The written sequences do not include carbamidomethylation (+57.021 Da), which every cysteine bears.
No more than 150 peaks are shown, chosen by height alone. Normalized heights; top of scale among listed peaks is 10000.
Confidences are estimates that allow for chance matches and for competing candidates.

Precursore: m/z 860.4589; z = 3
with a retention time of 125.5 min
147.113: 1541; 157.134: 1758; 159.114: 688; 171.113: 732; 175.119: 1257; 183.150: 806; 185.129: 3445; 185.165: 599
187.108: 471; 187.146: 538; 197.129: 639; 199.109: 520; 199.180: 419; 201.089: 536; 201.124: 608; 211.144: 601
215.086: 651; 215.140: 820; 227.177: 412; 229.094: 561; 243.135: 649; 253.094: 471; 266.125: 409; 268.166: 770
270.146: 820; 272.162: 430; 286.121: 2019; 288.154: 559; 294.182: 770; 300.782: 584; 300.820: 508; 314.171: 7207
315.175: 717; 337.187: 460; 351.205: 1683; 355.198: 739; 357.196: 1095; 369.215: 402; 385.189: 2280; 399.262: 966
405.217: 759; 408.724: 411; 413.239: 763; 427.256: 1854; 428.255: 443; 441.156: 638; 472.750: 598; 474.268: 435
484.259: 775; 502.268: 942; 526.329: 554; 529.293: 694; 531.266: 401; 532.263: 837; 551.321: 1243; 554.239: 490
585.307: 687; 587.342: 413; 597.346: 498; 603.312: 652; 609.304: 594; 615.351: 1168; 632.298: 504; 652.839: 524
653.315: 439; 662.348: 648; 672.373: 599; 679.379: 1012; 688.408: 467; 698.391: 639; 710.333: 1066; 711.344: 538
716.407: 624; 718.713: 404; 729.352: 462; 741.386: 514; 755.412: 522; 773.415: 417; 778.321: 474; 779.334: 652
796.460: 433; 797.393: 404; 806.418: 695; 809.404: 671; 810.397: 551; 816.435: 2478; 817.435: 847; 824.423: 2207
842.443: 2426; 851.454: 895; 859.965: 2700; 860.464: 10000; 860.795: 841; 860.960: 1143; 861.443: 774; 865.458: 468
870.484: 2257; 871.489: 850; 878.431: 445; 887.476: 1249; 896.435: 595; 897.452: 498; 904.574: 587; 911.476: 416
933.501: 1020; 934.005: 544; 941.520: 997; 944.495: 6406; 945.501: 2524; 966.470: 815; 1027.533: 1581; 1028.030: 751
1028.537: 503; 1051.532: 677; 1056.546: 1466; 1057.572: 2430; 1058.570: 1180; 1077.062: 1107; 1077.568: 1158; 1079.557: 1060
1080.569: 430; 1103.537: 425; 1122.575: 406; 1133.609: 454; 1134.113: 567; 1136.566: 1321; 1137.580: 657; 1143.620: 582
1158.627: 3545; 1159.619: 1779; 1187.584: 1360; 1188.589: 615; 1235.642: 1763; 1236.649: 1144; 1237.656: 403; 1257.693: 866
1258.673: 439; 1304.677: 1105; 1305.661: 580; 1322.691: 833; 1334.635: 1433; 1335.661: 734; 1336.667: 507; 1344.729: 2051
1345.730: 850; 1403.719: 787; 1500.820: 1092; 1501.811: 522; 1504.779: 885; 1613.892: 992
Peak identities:
mz,ion
147.113,y1
294.182,y2
351.205,y3
551.321,y5
679.379,y6
816.435,y7
408.724,y7++
887.476,y8
944.495,y9
472.750,y9++
1057.572,y10
529.293,y10++
1158.627,y11
1257.693,y12
1344.729,y13
1500.820,y15
1613.892,y16
933.501,y18++
1027.533,y20++
1077.062,y21++
1133.609,y22++
185.129,b2
314.171,b3
427.256,b4
526.329,b5
851.454,b8
966.470,b9
1079.557,b10
1136.566,b11
1235.642,b12
1322.691,b13
662.348,y6-NH3
1304.677,b13-H2O
652.839,b13-H2O++
1403.719,b14-H2O
1504.779,b15-H2O
157.134,a2
399.262,a4
860.464,precursor+++
159.114,internal VS-CO
171.113,internal LG
187.108,internal VS
187.146,internal TL-CO
197.129,internal TL-H2O
201.089,internal AE
201.124,internal VT
215.140,internal TL
243.135,internal EI
253.094,internal HD
266.125,internal HQ
270.146,internal SVT-H2O
272.162,internal TLG
288.154,internal SVT
405.217,internal SIGF
413.239,internal AEIV
441.156,internal GMHD
315.175,b3 isotope
817.435,y7 isotope
860.795,precursor+++ isotope
934.005,y18++ isotope
945.501,y9 isotope
1028.030,y20++ isotope
1028.537,y20++ 2nd isotope
1058.570,y10 isotope
1077.568,y21++ isotope
1080.569,b10 isotope
1134.113,y22++ isotope
1236.649,b12 isotope
1237.656,b12 2nd isotope
1345.730,y13 isotope
1501.811,y15 isotope
Best match: LAEIVGMHDLGVSVTLGAHQSIGFK (very strong, 99%)
Calculated mass: 2578.3577 Da | Precursor mass error: -1.1 ppm | Backbone bonds with an ion: 21 of 24 | Species: Rattus norvegicus | Observed mass: 2578.355 Da

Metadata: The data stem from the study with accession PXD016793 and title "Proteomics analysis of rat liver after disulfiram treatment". This one is from Rattus norvegicus. The sample: strain: Sprague-Dawley; material: liver; treatment: none (standard diet alone); dose: 0 mg/kg body weight; medium: standard diet; time: 12 weeks. Digestion was done with trypsin. Which instrument and fragmentation? Q Exactive and HCD.